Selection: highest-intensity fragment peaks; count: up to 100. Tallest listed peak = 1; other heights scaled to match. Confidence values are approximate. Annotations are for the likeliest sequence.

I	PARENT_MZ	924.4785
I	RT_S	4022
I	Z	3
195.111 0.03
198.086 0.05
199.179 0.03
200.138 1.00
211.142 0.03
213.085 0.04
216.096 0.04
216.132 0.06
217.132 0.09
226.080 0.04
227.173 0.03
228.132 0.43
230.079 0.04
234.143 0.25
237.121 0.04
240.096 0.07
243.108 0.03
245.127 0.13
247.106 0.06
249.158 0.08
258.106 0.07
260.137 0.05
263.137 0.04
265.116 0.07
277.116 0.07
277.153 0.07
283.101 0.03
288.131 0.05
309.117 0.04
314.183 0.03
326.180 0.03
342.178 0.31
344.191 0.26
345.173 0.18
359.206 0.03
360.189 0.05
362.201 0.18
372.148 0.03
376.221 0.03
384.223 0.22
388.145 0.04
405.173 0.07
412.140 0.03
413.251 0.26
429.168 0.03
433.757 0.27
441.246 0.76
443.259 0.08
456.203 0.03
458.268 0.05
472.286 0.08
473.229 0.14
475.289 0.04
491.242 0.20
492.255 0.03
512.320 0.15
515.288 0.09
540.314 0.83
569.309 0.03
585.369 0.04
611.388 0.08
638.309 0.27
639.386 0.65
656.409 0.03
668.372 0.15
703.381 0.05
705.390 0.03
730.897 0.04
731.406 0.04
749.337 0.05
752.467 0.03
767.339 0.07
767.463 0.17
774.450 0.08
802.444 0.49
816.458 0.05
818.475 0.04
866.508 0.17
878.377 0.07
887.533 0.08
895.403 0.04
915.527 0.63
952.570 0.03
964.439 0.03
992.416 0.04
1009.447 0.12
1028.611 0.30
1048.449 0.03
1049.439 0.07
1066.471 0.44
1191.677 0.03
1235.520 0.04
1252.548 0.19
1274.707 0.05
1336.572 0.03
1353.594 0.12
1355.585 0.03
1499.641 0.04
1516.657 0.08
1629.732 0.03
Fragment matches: a2 200.138; y2-H2O 216.132; b2 228.132; y2 234.143; y4-H2O++ 237.121; internal PPF 342.178; y3-H2O 344.191; y3-NH3 345.173; y3 362.201; internal NQE 372.148; internal VYL 376.221; internal QEF 405.173; internal GNQE 429.168; internal PPFV 441.246; internal PFVV 443.259; y4-H2O 473.229; internal VVYL 475.289; y4 491.242; internal PPFVV 540.314; b5 569.309; y5 638.309; internal PPFVVV 639.386; b6 668.372; internal PFVVVY 705.390; y6-H2O 749.337; b8 866.508; y7-NH3 878.377; y7 895.403; y8-NH3 992.416; y8 1009.447; y9-NH3 1049.439; y9 1066.471; y10-NH3 1235.520; y10 1252.548; y11-NH3 1336.572; y11 1353.594; y12-NH3 1499.641; y12 1516.657; y13 1629.732
Putative peptide: [Carbamidomethyl]-VAPPFVVVYLIYTWGNQEFEQSK
P(correct): 40%
Observed mass: 2770.414 Da

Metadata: Recorded for this sample: genotype: wild type. The proteins had been digested by trypsin. Fragment ions were generated by HCD.